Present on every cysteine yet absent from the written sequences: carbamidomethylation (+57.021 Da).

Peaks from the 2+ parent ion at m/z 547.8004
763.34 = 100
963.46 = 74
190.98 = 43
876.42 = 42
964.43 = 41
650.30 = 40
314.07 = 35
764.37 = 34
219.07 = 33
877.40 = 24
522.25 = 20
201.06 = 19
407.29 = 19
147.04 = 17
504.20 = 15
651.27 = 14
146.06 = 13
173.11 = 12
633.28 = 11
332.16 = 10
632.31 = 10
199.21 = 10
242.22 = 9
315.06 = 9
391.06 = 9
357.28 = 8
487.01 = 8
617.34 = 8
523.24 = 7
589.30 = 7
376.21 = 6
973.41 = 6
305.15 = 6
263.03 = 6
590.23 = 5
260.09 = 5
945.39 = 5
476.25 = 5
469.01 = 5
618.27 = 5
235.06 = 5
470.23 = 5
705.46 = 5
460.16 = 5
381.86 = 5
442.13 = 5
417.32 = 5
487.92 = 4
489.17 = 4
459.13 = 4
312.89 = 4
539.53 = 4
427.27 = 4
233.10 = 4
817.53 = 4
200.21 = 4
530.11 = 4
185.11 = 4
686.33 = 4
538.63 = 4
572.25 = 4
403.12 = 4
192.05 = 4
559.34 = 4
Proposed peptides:
#1 MSILQDFIK (very high)
Modifications: none | Chemical formula: C50H83N11O14S | Mass error: +1.9 ppm | Protein: Desulfoferrodoxin ferrous iron-binding domain protein (HMPREF0389_00796, D6GQ21) | Organism: Filifactor alocis | Precursor neutral mass: 1093.586 Da
Peak annotations: 147.04 (y1+), 190.98 (a2+), 201.06 (b2-H2O+), 219.07 (b2+), 242.22 (y2-H2O+), 260.09 (y2+), 314.07 (b3-H2O+), 332.16 (b3+), 407.29 (y3+), 427.27 (b4-H2O+), 504.20 (y4-H2O+), 522.25 (y4+), 523.24 (y4+ 13C), 632.31 (y5-H2O+), 633.28 (y5-NH3+), 650.30 (y5+), 651.27 (y5+ 13C), 763.34 (y6+), 764.37 (y6+ 13C), 876.42 (y7+), 877.40 (y7+ 13C), 963.46 (y8+), 964.43 (y8+ 13C)

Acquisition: The origin of the sample is Filifactor alocis. Experimental condition: material: cells; medium: fastidious anaerobe agar; time: 3 days; extract: tryptic digest (PreOmics iST). The proteins had been digested by trypsin. MS2 spectra: HCD, acquired on Orbitrap Fusion. Fragment m/z values are accurate only to about 0.5.